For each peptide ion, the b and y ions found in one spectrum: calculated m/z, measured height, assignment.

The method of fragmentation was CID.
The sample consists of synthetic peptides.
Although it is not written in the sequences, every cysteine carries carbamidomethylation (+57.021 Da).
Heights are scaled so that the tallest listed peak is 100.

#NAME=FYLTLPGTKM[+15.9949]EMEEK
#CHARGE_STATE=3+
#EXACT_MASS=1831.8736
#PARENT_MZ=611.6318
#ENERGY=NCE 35
203.103|1 = y3++
276.155|1 = y2
311.139|16 = b2
333.144|1 = y5++
405.198|1 = y3
406.662|1 = y6++
424.223|4 = b3
470.709|1 = y7++
511.289|1 = b9++
521.233|1 = y8++
525.271|1 = b4
536.238|1 = y4
549.744|1 = y9++
598.270|13 = y10++
638.355|1 = b5
649.328|1 = b11++
654.812|7 = y11++
665.281|1 = y5
705.336|29 = y12++
735.408|1 = b6
761.878|100 = y13++
779.370|1 = b13++
792.429|1 = b7
812.316|1 = y6
843.410|8 = y14++
843.891|8 = b14++
893.477|1 = b8
940.411|1 = y7
1021.572|1 = b9
1041.459|1 = y8
1098.481|1 = y9
1195.533|1 = y10
1308.617|1 = y11

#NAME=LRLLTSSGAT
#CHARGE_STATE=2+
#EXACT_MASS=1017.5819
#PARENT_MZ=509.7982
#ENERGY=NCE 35
191.103|3 = y2
248.124|1 = y3
270.192|7 = b2
299.208|1 = b5++
335.156|5 = y4
383.277|3 = b3
386.240|4 = b7++
414.751|5 = b8++
422.188|10 = y5
450.269|100 = b9++
496.361|19 = b4
523.236|12 = y6
597.408|21 = b5
636.320|2 = y7
684.440|11 = b6
749.404|9 = y8
771.472|15 = b7
828.494|19 = b8
899.531|76 = b9
905.505|1 = y9

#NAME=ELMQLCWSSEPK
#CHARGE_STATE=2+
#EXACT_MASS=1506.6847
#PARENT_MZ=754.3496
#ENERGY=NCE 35
243.134|11 = b2
244.166|24 = y2
367.179|3 = y6++
373.208|16 = y3
374.174|10 = b3
447.195|4 = y7++
460.240|19 = y4
502.233|11 = b4
547.272|39 = y5
567.766|11 = y9++
615.317|24 = b5
633.286|67 = y10++
689.828|40 = y11++
733.352|100 = y6
775.348|10 = b6
893.382|75 = y7
961.427|11 = b7
1006.466|37 = y8
1048.459|16 = b8
1134.525|21 = y9
1135.491|20 = b9
1264.534|28 = b10
1265.565|25 = y10
1361.586|9 = b11
1378.649|7 = y11

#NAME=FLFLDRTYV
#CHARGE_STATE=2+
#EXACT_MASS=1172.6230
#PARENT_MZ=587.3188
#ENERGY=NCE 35
261.160|38 = b2
269.653|1 = y4++
281.150|11 = y2
327.166|1 = y5++
382.197|2 = y3
396.724|1 = b6++
408.228|24 = b3
447.248|1 = b7++
457.243|20 = y7++
513.785|2 = y8++
521.312|11 = b4
528.779|76 = b8++
538.298|8 = y4
636.339|4 = b5
653.325|34 = y5
766.409|38 = y6
792.440|8 = b6
893.488|24 = b7
913.478|100 = y7
1026.562|1 = y8
1056.551|16 = b8

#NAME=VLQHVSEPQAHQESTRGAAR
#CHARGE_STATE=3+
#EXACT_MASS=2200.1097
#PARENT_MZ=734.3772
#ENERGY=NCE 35
213.160|1 = b2
246.156|1 = y2
265.662|1 = y5++
289.176|1 = b5++
316.185|1 = y6++
317.193|1 = y3
341.218|2 = b3
359.701|2 = y7++
374.215|1 = y4
397.214|1 = b7++
424.223|1 = y8++
478.277|7 = b4
488.252|1 = y9++
509.769|1 = b9++
530.316|1 = y5
545.288|1 = b10++
556.781|1 = y10++
577.346|19 = b5
592.300|1 = y11++
613.817|1 = b11++
631.363|1 = y6
656.329|1 = y12++
664.378|3 = b6
704.856|39 = y13++
718.395|2 = y7
742.368|1 = b13++
769.377|8 = y14++
793.420|5 = b7
812.893|100 = y15++
836.408|1 = b15++
847.438|1 = y8
862.427|46 = y16++
890.473|1 = b8
914.458|1 = b16++
975.497|1 = y9
1014.006|2 = b19++
1018.532|1 = b9
1051.528|1 = y19++
1089.569|1 = b10
1112.556|1 = y10
1183.593|1 = y11
1226.628|1 = b11
1483.729|1 = b13

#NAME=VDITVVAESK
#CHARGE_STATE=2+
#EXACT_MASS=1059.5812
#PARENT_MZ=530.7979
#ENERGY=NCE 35
215.103|26 = b2
234.145|22 = y2
267.150|1 = y5++
328.187|21 = b3
363.187|18 = y3
367.208|5 = y7++
423.750|38 = y8++
429.234|44 = b4
434.225|40 = y4
481.264|13 = y9++
533.293|1 = y5
627.371|15 = b6
632.361|97 = y6
698.408|12 = b7
733.409|100 = y7
827.451|13 = b8
846.493|81 = y8
914.483|8 = b9
961.520|12 = y9

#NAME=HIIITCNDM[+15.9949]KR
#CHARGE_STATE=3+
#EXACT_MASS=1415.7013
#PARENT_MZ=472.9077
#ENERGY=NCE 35
152.111|1 = y2++
175.119|3 = y1
182.621|1 = b3++
225.628|6 = y3++
239.163|1 = b4++
251.150|23 = b2
283.142|1 = y4++
289.687|2 = b5++
303.214|2 = y2
340.163|2 = y5++
364.234|6 = b3
369.702|1 = b6++
420.179|3 = y6++
426.723|1 = b7++
450.249|5 = y3
477.318|4 = b4
484.237|1 = b8++
527.244|12 = y8++
557.755|1 = b9++
565.276|3 = y4
578.366|4 = b5
583.786|100 = y9++
621.802|2 = b10++
640.328|37 = y10++
679.319|7 = y5
738.397|2 = b6
839.350|2 = y6
852.440|1 = b7
940.398|4 = y7
967.467|2 = b8
1053.482|1 = y8
1114.502|1 = b9

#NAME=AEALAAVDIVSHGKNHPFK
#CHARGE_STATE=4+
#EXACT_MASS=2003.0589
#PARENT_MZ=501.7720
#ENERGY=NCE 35
147.113|1 = y1
176.769|1 = y4+++
196.121|1 = y3++
201.087|33 = b2
257.482|2 = y6+++
272.124|16 = b3
276.489|1 = y7+++
294.181|2 = y2
322.175|2 = y8+++
351.186|3 = y9+++
384.209|4 = y10+++
385.208|11 = b4
391.234|3 = y3
414.230|4 = y7++
421.903|10 = y11+++
454.917|7 = b14+++
456.245|11 = b5
460.246|19 = y12+++
493.269|85 = y13+++
516.948|28 = y14+++
526.275|8 = y9++
527.282|14 = b6
528.293|8 = y4
538.618|5 = b16+++
540.627|100 = y15+++
570.969|8 = b17+++
575.809|14 = y10++
578.321|61 = y16+++
617.825|5 = b13++
619.992|14 = b18+++
626.351|11 = b7
632.352|16 = y11++
642.336|9 = y5
645.015|15 = y18+++
689.865|56 = y12++
738.894|1 = b15++
739.399|20 = y13++
741.378|5 = b8
770.431|1 = y6
774.918|25 = y14++
807.423|1 = b16++
810.436|58 = y15++
827.452|1 = y7
854.462|1 = b9
902.497|1 = y17++
953.530|1 = b10
964.511|1 = y8
1051.543|1 = y9

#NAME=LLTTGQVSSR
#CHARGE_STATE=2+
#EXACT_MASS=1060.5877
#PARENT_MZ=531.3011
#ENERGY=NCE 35
175.119|1 = y1
227.175|24 = b2
262.151|6 = y2
288.659|1 = y5++
317.169|1 = y6++
328.223|10 = b3
349.183|17 = y3
367.693|1 = y7++
418.217|34 = y8++
429.271|3 = b4
448.251|11 = y4
474.759|5 = y9++
486.292|3 = b5
576.310|8 = y5
614.351|4 = b6
633.331|32 = y6
713.419|8 = b7
734.379|27 = y7
800.451|4 = b8
835.427|100 = y8
887.483|1 = b9
948.511|2 = y9

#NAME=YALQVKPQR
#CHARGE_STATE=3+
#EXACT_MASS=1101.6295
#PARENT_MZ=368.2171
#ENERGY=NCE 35
175.119|1 = y1
200.619|1 = y3++
235.108|12 = b2
264.666|1 = y4++
303.178|1 = y2
314.200|4 = y5++
348.192|1 = b3
352.211|1 = b6++
378.230|3 = y6++
400.230|7 = y3
434.772|100 = y7++
470.290|34 = y8++
476.250|1 = b4
528.325|1 = y4
575.319|1 = b5
627.394|1 = y5
703.414|1 = b6
755.452|1 = y6

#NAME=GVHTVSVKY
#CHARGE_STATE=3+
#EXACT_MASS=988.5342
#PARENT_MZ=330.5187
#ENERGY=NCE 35
157.097|6 = b2
182.081|10 = y1
198.106|2 = b4++
205.126|5 = y3++
247.640|36 = b5++
248.642|69 = y4++
291.156|9 = b6++
294.156|3 = b3
298.176|1 = y5++
310.176|30 = y2
340.690|1 = b7++
395.204|6 = b4
404.737|5 = b8++
409.245|39 = y3
417.229|30 = y7++
466.764|4 = y8++
494.272|12 = b5
496.277|100 = y4
581.304|3 = b6
595.345|1 = y5
680.373|1 = b7
696.393|1 = y6